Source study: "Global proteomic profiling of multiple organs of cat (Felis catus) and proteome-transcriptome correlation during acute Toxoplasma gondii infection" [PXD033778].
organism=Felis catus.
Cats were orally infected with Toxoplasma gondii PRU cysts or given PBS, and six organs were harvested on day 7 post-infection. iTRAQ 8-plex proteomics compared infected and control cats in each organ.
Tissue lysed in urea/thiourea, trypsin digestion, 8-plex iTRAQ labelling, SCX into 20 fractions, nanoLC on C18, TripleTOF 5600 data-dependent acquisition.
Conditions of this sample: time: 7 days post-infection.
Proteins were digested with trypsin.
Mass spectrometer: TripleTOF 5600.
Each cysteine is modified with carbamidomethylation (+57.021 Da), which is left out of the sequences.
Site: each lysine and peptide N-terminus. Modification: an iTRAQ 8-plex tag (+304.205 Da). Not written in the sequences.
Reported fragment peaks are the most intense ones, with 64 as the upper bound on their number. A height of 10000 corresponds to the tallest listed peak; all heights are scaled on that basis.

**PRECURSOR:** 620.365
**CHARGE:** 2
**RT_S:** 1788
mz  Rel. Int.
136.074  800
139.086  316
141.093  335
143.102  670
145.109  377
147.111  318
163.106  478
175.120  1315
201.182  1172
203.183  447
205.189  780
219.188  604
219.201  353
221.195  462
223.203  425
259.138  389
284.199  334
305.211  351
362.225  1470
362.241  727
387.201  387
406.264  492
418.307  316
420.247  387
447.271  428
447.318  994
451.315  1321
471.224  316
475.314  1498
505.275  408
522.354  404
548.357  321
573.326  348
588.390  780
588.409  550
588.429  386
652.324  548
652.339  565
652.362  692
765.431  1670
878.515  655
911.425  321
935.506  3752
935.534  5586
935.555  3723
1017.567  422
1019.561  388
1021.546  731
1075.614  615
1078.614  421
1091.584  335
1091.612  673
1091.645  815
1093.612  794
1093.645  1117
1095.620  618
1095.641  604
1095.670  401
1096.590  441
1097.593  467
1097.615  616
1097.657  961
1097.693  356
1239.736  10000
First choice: GILFTQTR (0.99)
PTMs: only the fixed ones | Elemental formula: C49[13C]7H94N15[15N]O15 | Monoisotopic mass: 1238.7290 Da | Bond coverage: 5 of 7 | From protein: RNA helicase (DHX58, A0ABI7YE02) | Position in protein: 377-384 | Neutral mass: 1238.715 Da | Stretches of unproven order: T5-T7
Identified fragments: 175.120: y1, 505.275: y4, 652.339: y5, 765.431: y6, 878.515: y7, 362.241: b1, 475.314: b2, 588.409: b3, 259.138: y2-NH3, 387.201: y3-NH3, 447.318: a2, 1239.736: precursor